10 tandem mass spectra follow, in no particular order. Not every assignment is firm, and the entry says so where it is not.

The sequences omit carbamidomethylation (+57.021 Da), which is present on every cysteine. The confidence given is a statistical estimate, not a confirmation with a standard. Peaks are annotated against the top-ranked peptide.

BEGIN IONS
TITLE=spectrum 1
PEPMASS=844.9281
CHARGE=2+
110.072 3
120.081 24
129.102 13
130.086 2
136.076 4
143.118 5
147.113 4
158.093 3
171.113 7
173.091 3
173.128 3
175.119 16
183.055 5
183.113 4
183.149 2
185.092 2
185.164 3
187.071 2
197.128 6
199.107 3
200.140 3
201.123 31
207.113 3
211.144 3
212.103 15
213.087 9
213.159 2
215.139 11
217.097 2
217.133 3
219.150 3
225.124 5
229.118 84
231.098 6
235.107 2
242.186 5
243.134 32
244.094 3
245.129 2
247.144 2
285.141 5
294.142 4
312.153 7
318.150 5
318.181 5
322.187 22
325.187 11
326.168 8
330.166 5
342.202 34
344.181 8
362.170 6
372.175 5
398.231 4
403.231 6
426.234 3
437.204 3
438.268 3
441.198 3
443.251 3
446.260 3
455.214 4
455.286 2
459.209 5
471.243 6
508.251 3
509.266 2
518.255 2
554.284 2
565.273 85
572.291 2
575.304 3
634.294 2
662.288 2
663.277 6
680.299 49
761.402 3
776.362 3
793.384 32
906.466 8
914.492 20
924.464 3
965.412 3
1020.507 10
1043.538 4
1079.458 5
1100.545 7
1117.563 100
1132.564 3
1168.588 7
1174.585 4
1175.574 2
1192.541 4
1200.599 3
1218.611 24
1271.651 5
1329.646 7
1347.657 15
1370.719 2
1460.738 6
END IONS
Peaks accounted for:
y1 +R: 175.119
y2 +F: 322.187
y4 +GE: 508.251
y5 +G: 565.273
y6 +N[+0.9840]: 680.299
y7 +L: 793.384
y8 +I: 906.466
y9 +N: 1020.507
y10 +P: 1117.563
y11 +T: 1218.611
y12 +E: 1347.657
y13 +I: 1460.738
b2 +VE: 229.118
b3 +I: 342.202
b4 +E: 471.243
b5 +T: 572.291
y1-NH3: 158.093
y6-H2O: 662.288
y6-NH3: 663.277
y7-NH3: 776.362
y10-NH3: 1100.545
y11-H2O: 1200.599
y12-H2O: 1329.646
b5-H2O: 554.284
a2: 201.123
a4: 443.251
TP-CO internal: 171.113
GE internal: 187.071
TP internal: 199.107
PN internal: 212.103
ET-H2O internal: 213.087
EI-CO internal: 215.139
EI-H2O internal: 225.124
ET internal: 231.098
EI internal: 243.134
GGE internal: 244.094
PNI internal: 325.187
IET-H2O internal: 326.168
IET internal: 344.181
EIE internal: 372.175
TPNI internal: 426.234
PNIL internal: 438.268
F immonium: 120.081
Rank 1: VEIETPNILN[+0.9840]GGEFR, probability 0.99

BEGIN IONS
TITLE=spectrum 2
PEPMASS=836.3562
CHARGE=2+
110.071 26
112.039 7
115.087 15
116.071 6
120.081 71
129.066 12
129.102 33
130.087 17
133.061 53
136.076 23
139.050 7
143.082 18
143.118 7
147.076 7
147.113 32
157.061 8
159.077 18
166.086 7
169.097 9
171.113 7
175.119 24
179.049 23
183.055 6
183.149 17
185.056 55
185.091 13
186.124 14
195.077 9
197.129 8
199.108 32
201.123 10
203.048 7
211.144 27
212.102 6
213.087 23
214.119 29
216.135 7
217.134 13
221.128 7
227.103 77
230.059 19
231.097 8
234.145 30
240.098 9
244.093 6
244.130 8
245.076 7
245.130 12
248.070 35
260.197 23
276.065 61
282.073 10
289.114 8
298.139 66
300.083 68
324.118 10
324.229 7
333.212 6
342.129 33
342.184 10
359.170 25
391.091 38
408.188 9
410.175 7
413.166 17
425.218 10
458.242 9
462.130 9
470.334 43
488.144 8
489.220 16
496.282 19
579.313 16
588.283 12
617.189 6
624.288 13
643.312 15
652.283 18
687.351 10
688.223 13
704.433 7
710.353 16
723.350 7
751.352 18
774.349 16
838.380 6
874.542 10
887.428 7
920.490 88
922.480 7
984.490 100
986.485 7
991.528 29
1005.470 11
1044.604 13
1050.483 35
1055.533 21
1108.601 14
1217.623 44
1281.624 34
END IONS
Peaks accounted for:
y1 +K: 147.113
y2 +S: 234.145
y3 +V: 333.212
y4 +Y: 496.282
y5 +M[+15.9949]: 643.312
y6 +M: 774.349
y7 +L: 887.428
y8 +P: 984.490
y9 +A: 1055.533
y11 +PE: 1281.624
b2 +N[+0.9840]C: 276.065
b3 +D: 391.091
b4 +P: 488.144
b5 +E: 617.189
b6 +A: 688.223
y1-H2O: 129.102
y1-NH3: 130.087
y2-H2O: 216.135
y5-CH4SO: 579.313
y6-CH4SO: 710.353
y8-CH4SO: 920.490
y9-CH4SO: 991.528
y11-CH4SO: 1217.623
a2: 248.070
PEA internal: 298.139
DPE-H2O internal: 324.118
DPE internal: 342.129
PLM internal: 342.184
M[+15.9949]YV internal: 410.175
DPEA internal: 413.166
PLMM[+15.9949] internal: 489.220
PLMM[+15.9949]Y internal: 652.283
PLMM[+15.9949]YV internal: 751.352
Y immonium: 136.076
Rank 1: N[+0.9840]CDPEAPLMM[+15.9949]YVSK, probability 0.98

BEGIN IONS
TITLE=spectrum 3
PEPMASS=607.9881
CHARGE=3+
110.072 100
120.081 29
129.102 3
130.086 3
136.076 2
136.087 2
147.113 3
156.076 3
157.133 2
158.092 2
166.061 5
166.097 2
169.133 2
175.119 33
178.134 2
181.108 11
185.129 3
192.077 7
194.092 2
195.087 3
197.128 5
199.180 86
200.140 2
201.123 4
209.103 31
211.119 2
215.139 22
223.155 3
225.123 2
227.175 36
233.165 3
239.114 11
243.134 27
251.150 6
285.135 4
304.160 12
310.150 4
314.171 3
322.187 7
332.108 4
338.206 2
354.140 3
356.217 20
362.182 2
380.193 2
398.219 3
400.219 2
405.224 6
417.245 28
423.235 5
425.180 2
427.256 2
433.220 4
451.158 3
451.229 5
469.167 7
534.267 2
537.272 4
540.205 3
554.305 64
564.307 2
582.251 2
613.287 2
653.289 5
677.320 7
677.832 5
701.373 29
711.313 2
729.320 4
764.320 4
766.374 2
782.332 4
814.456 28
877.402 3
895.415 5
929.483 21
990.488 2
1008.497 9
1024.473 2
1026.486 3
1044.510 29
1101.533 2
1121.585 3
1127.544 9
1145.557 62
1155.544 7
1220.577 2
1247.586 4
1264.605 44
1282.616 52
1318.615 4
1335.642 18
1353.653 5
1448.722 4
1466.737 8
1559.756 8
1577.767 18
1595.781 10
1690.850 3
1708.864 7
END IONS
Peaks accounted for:
y1 +R: 175.119
y2 +E: 304.160
y3 +L: 417.245
y4 +H: 554.305
y5 +F: 701.373
y6 +L: 814.456
y7 +D: 929.483
y8 +D: 1044.510
y9 +T: 1145.557
y10 +H: 1282.616
y11 +A: 1353.653
y12 +L: 1466.737
y13 +E: 1595.781
y14 +L: 1708.864
b2 +LL: 227.175
b3 +E: 356.217
b9: 1008.497
b10 +L: 1121.585
y1-NH3: 158.092
y3-NH3: 400.219
y4-NH3: 537.272
y9-H2O: 1127.544
y10-H2O: 1264.605
y11-H2O: 1335.642
y12-H2O: 1448.722
y13-H2O: 1577.767
y14-H2O: 1690.850
b3-H2O: 338.206
b9-H2O: 990.488
a2: 199.180
LA-CO internal: 157.133
AH-CO internal: 181.108
LA internal: 185.129
AH internal: 209.103
HT-CO internal: 211.119
LE-CO internal: 215.139
HL-CO internal: 223.155
LE-H2O internal: 225.123
HT internal: 239.114
LE internal: 243.134
HL internal: 251.150
FH internal: 285.135
AHT internal: 310.150
ELA internal: 314.171
LAH internal: 322.187
TDD internal: 332.108
HTD internal: 354.140
HLE-H2O internal: 362.182
HLE internal: 380.193
LFH internal: 398.219
LAHT internal: 423.235
AHTD internal: 425.180
LELA internal: 427.256
ELAH internal: 451.229
HTDD internal: 469.167
H immonium: 110.072
F immonium: 120.081
Rank 1: LLELAHTDDLFHLER, probability 0.75

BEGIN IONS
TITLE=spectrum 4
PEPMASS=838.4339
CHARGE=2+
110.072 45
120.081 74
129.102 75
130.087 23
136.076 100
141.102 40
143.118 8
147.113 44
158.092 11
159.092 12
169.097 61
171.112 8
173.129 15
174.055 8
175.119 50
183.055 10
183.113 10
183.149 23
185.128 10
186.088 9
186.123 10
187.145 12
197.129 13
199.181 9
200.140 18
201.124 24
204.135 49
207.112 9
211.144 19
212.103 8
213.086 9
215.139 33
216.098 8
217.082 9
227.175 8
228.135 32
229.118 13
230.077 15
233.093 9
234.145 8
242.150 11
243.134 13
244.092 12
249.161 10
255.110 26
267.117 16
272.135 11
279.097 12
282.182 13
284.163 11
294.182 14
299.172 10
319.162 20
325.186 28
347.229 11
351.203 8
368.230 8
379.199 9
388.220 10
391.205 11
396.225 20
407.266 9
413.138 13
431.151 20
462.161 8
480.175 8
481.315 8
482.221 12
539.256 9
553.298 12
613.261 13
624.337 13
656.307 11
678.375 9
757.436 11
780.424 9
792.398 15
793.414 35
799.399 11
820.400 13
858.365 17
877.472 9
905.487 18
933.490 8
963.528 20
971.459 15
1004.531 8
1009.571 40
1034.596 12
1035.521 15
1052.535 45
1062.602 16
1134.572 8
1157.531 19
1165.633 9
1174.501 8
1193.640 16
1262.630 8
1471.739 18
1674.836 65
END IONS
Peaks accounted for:
y1 +K: 147.113
y2 +G: 204.135
y3 +D: 319.162
y4 +Y: 482.221
y5 +M: 613.261
y14++: 780.424
b2 +DR: 272.135
b7: 793.414
b9 +IG: 963.528
b10 +V: 1062.602
b11 +M: 1193.640
b13 +YD: 1471.739
y1-H2O: 129.102
y1-NH3: 130.087
y2-H2O: 186.123
b2-NH3: 255.110
a10: 1034.596
PPLV internal: 407.266
Y immonium: 136.076
Rank 1: DRPPLVDIGVMYDGK via the M+1 peak, probability 0.99

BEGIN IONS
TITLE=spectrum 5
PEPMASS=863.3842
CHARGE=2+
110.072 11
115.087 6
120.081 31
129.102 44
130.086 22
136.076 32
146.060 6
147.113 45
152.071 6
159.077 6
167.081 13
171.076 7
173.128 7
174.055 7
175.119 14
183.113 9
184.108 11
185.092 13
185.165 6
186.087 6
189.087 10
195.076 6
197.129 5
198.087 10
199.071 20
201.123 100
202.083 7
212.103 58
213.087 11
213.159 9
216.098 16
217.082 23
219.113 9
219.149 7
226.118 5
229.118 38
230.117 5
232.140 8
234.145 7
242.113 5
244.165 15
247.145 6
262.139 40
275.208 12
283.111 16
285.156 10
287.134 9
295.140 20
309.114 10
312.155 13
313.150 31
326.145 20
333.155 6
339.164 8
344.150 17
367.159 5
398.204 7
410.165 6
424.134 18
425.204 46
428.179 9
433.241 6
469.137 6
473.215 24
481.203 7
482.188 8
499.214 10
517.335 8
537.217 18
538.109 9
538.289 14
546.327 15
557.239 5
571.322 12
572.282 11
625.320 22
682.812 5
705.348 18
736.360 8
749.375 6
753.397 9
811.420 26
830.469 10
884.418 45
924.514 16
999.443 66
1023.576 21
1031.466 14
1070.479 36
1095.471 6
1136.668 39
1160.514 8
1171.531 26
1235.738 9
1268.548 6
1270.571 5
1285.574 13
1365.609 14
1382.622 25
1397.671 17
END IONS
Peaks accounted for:
y1 +K: 147.113
y2 +D: 262.139
y3 +Y: 425.204
y4 +L: 538.289
y5 +S: 625.320
y7 +MQ: 884.418
y8 +N[+0.9840]: 999.443
y9 +A: 1070.479
y10 +T: 1171.531
y11 +N: 1285.574
y12 +P: 1382.622
b2 +DL: 229.118
b3 +D: 344.150
y1-H2O: 129.102
y1-NH3: 130.086
y6-NH3: 736.360
y11-NH3: 1268.548
y12-NH3: 1365.609
y12-H2O++: 682.812
a2: 201.123
NTA internal: 287.134
PNT-H2O internal: 295.140
PNT internal: 313.150
DPNT internal: 428.179
PNTAN[+0.9840] internal: 499.214
Y immonium: 136.076
Rank 1: DLDPNTAN[+0.9840]MQSLYDK, probability 0.99

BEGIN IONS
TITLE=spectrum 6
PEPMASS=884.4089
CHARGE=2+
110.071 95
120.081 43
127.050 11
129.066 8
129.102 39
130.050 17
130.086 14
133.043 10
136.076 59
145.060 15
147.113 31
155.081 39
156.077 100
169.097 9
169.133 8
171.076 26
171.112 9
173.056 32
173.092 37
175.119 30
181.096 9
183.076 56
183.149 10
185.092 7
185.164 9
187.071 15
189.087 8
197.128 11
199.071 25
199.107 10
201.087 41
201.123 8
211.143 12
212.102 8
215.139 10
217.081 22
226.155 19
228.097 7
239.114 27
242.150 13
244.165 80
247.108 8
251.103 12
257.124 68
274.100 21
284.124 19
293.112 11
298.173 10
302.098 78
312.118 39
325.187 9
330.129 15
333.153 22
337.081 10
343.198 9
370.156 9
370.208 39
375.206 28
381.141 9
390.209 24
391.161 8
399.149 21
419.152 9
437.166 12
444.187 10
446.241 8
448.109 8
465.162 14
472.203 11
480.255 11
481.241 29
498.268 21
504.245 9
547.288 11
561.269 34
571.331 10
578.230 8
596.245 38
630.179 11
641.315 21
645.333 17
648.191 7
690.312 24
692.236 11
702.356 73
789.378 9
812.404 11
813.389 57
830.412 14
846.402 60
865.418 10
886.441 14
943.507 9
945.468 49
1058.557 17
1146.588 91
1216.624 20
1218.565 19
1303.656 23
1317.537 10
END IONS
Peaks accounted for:
y1 +K: 147.113
y2 +P: 244.165
y3 +M: 375.206
y4 +E: 504.245
y5 +G: 561.269
y6 +E: 690.312
y7 +V: 789.378
y8 +G: 846.402
y9 +V: 945.468
y10 +I: 1058.557
y12 +GT: 1216.624
y13 +S: 1303.656
b2 +N[+0.9840]G: 173.056
b3 +E: 302.098
b4 +Y: 465.162
y1-H2O: 129.102
y1-NH3: 130.086
y2-H2O: 226.155
a2: 145.060
a3: 274.100
a4: 437.166
Y immonium: 136.076
Rank 1: N[+0.9840]GEYSGTIVGVEGEMPK, probability 0.98

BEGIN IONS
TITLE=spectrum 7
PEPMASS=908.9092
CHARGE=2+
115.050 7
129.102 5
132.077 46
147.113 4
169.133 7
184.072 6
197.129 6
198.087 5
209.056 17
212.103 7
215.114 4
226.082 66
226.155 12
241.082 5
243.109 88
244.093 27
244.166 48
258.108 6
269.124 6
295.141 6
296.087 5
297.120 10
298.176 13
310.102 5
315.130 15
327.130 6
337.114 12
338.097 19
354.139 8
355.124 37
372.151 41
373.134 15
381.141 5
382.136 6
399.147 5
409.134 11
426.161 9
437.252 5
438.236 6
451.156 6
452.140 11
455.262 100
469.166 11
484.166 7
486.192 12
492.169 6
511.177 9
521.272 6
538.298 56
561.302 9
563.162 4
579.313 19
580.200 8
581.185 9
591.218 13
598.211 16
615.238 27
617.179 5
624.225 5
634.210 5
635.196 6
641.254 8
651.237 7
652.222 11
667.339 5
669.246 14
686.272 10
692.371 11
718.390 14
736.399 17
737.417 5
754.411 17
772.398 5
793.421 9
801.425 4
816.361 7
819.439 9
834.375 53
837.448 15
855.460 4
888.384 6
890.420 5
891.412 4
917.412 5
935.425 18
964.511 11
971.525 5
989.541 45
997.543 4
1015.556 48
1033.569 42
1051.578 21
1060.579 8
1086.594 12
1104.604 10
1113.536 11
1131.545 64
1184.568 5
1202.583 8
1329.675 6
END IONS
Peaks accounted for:
y1 +K: 147.113
y2 +P: 244.166
y4 +PN: 455.262
y7 +PTT[+79.9663]: 834.375
y8 +T: 935.425
y10 +PV: 1131.545
y11 +A: 1202.583
b2 +NQ: 243.109
b3 +E: 372.151
b4 +N: 486.192
b5 +E: 615.238
b6 +A: 686.272
y1-H2O: 129.102
y2-H2O: 226.155
y4-H2O: 437.252
y4-NH3: 438.236
y5-H3PO4: 538.298
y7-H3PO4: 736.399
y7-H2O: 816.361
y8-H3PO4: 837.448
y8-H2O: 917.412
y10-H3PO4: 1033.569
y10-H2O: 1113.536
y11-H3PO4: 1104.604
y11-H2O: 1184.568
b2-NH3: 226.082
b3-H2O: 354.139
b3-NH3: 355.124
b4-NH3: 469.166
b5-NH3: 598.211
b6-NH3: 669.246
a2: 215.114
PV-CO internal: 169.133
PV internal: 197.129
PN internal: 212.103
EN internal: 244.093
QE internal: 258.108
NEA-H2O internal: 297.120
PVT internal: 298.176
NEA internal: 315.130
ENE internal: 373.134
PTT[+79.9663]PN internal: 591.218
Rank 1: NQENEAPVTPTT[+79.9663]PNPK, probability 0.98

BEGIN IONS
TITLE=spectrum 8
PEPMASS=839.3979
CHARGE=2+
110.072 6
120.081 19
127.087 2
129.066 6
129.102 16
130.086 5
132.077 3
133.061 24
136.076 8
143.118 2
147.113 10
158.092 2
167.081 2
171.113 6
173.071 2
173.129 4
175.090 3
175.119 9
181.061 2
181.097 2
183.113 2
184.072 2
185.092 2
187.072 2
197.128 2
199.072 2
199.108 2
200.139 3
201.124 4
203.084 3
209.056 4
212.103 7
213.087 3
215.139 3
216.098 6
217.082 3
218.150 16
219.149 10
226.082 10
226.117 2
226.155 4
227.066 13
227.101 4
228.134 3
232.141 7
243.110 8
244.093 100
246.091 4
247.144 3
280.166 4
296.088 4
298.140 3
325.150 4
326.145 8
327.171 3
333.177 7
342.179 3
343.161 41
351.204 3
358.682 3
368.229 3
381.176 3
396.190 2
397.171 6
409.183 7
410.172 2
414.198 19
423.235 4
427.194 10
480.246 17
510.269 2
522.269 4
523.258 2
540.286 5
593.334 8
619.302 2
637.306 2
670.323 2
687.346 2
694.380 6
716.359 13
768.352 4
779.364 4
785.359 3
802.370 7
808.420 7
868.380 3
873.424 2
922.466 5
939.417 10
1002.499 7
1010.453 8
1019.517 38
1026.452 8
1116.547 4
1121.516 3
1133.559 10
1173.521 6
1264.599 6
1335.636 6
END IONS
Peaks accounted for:
y1 +K: 147.113
y2 +A: 218.150
y3 +D: 333.177
y4 +F: 480.246
y5 +I: 593.334
y6 +T: 694.380
y7 +N: 808.420
y8 +N: 922.466
y9 +P: 1019.517
y10 +N: 1133.559
y11 +M: 1264.599
y12 +A: 1335.636
b2 +N[+0.9840]Q: 244.093
b3 +V: 343.161
b4 +A: 414.198
y1-H2O: 129.102
y1-NH3: 130.086
y2-H2O: 200.139
y2-NH3: 201.124
y9-NH3: 1002.499
b2-H2O: 226.082
b2-NH3: 227.066
b3-H2O: 325.150
b4-H2O: 396.190
b4-NH3: 397.171
a2: 216.098
VA-CO internal: 143.118
VA internal: 171.113
AM-CO internal: 175.090
DA internal: 187.072
TI-H2O internal: 197.128
AM internal: 203.084
NP internal: 212.103
TI internal: 215.139
QV internal: 228.134
MN internal: 246.091
NPN internal: 326.145
PNNT internal: 427.194
PNNTIF internal: 687.346
F immonium: 120.081
Rank 1: N[+0.9840]QVAMNPNNTIFDAK, probability 0.90; or NQ[+0.9840]VAMNPNNTIFDAK, probability 0.05

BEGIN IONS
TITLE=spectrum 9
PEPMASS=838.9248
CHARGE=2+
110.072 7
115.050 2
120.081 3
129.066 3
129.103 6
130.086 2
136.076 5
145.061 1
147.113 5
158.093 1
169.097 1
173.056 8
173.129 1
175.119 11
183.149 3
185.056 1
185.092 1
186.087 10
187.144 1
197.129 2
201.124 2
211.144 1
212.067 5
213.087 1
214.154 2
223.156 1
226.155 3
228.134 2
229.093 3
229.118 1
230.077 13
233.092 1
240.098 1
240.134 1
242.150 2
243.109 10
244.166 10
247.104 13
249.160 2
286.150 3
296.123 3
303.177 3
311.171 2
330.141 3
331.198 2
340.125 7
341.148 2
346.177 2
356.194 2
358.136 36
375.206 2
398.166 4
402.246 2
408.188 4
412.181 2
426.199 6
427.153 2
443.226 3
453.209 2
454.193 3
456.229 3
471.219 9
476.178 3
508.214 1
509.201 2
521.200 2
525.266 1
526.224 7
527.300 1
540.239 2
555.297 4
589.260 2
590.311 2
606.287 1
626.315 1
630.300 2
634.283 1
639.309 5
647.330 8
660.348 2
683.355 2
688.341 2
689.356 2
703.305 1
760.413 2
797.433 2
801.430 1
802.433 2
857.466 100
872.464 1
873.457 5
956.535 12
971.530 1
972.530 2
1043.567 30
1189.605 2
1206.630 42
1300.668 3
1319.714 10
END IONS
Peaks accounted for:
y1 +R: 175.119
y2 +Q: 303.177
y3 +V: 402.246
y5 +GM: 590.311
y6 +G: 647.330
y7 +I: 760.413
y8 +P: 857.466
y9 +V: 956.535
y10 +S: 1043.567
y11 +Y: 1206.630
y12 +I: 1319.714
b2 +N[+0.9840]G: 173.056
b3 +G: 230.077
b4 +Q: 358.136
b5 +I: 471.219
b6 +Y: 634.283
y1-NH3: 158.093
y2-NH3: 286.150
y6-NH3: 630.300
y11-NH3: 1189.605
b3-H2O: 212.067
b4-H2O: 340.125
b5-H2O: 453.209
b5-NH3: 454.193
b7-H2O: 703.305
a2: 145.061
a4: 330.141
a5: 443.226
a6: 606.287
GG internal: 115.050
PI-CO internal: 183.149
GQ internal: 186.087
VP internal: 197.129
PI internal: 211.144
QI-CO internal: 214.154
VQ internal: 228.134
QI internal: 242.150
GGQ internal: 243.109
GGQI internal: 356.194
PIGGM internal: 456.229
PIGGMV internal: 555.297
Y immonium: 136.076
Rank 1: N[+0.9840]GGQIYSVPIGGMVQR, probability 0.98

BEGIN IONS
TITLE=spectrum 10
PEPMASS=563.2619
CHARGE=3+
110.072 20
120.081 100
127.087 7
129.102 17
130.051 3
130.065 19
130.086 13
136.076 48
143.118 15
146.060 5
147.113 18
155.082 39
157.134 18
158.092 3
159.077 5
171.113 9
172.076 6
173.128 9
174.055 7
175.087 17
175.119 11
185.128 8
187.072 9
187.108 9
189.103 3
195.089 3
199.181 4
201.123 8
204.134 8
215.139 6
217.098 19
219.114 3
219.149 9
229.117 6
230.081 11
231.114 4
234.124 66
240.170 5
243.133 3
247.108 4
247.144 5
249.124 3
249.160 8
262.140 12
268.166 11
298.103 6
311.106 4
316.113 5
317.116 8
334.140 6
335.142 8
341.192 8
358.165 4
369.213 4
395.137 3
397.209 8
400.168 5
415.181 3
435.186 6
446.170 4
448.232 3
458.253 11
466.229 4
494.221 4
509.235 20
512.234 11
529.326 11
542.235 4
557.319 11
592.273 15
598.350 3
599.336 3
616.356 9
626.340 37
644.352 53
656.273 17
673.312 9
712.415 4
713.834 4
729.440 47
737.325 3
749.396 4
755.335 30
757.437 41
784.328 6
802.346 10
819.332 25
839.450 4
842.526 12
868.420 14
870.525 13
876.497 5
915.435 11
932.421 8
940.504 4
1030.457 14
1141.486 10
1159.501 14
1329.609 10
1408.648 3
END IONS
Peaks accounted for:
y1 +K: 147.113
y2 +G: 204.134
y3 +H: 341.192
y5 +NW[+31.9898]: 673.312
y6 +E: 802.346
y7 +L: 915.435
y8 +D: 1030.457
y9 +E: 1159.501
y11 +GI: 1329.609
y12++ +P: 713.834
y1-H2O: 129.102
y1-NH3: 130.086
y2-NH3: 187.108
y4-NH3: 542.235
y5-NH3: 656.273
y6-H2O: 784.328
y9-H2O: 1141.486
y12-H2O: 1408.648
b7-H2O: 755.335
b8-H2O: 868.420
a2: 234.124
PGI internal: 268.166
PGIE internal: 397.209
GIED internal: 415.181
PGIED internal: 512.234
H immonium: 110.072
F immonium: 120.081
Rank 1: NFPGIEDLENW[+31.9898]HGK, probability 0.90

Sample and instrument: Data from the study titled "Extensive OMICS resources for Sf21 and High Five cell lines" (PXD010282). Organisms in this study: Spodoptera frugiperda and Trichoplusia ni. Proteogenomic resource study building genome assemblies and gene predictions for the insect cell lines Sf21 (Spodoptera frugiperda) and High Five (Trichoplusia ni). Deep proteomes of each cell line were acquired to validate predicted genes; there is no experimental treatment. Digestion: trypsin. The peak lists were processed by MaxQuant, which moves fragments of known charge to their 1+ m/z.